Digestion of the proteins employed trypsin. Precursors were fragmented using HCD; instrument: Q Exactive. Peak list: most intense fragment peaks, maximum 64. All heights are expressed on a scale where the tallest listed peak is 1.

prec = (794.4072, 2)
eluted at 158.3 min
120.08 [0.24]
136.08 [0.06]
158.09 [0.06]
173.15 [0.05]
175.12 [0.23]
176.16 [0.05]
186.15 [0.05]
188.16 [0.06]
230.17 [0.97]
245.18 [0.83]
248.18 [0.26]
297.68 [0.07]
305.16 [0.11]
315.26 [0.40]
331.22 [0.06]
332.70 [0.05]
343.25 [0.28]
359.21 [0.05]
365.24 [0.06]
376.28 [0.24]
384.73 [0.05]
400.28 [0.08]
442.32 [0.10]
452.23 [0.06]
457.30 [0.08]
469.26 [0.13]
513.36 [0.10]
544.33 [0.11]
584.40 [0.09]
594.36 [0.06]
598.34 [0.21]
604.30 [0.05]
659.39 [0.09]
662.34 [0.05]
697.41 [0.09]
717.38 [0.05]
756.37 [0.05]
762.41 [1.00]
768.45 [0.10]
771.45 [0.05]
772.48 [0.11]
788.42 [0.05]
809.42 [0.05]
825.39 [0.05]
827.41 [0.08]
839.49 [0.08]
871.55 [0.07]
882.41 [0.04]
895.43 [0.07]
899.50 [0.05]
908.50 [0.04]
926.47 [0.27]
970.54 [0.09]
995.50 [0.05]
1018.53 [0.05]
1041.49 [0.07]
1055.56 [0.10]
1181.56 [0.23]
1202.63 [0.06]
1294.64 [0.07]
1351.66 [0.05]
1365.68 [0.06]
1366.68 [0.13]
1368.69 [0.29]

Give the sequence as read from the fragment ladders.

Precursor (2+) at m/z 794.4072: neutral mass 1586.800 Da.

y series, reading in from the C-terminus, initial value water plus a proton (19.018):
y1 175.12: +156.10 = R
y3 469.26: +294.14 = tentatively F + F
y? 756.37: +287.11 = a mass that would fit T + W
y? 827.41: +71.04 = A
y? 926.47: +99.06 = V
y? 1041.49: +115.02 = D
Going from the last y ion to the whole peptide (MH+): 546.32 = an open gap

Reading from the N-terminal end, the b series starts at a proton (1.007):
b1 343.25: +342.24 = L/I with the terminal +229.16
b2 400.28: +57.03 = G
b4 662.34: +262.06 = a mass that would fit D + M(+15.99)

Across the two ladders, b 400.28 to the complement of y 1041.49: 147.04 = M(+15.99)

These singly charged ions give only part of the sequence: (+229.16)-LGM(+15.99)DVA[287.11][294.14]R. L stands for leucine or isoleucine, which have the same mass.

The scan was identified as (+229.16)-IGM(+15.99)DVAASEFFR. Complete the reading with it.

287.11: ASE, 287.112 by calculation
294.14: FF, 294.137 by calculation
Its calculated mass is 1586.797 Da, and the precursor gives 1586.800.

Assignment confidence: very strong, 99%
Explained peaks: 120.08 imm. F; 158.09 y1-NH3; 175.12 y1; 230.17 tag ion; 305.16 y2-NH3; 315.26 a1; 343.25 b1; 400.28 b2; 452.23 y3-NH3; 469.26 y3; 598.34 b4-CH4SO; 662.34 b4; 697.41 b5-CH4SO; 756.37 y6; 762.41 p-CH4SO++; 768.45 b6-CH4SO; 827.41 y7; 839.49 b7-CH4SO; 926.47 y8; 1041.49 y9; 1055.56 b9-CH4SO; 1181.56 y11-CH4SO; 1202.63 b10-CH4SO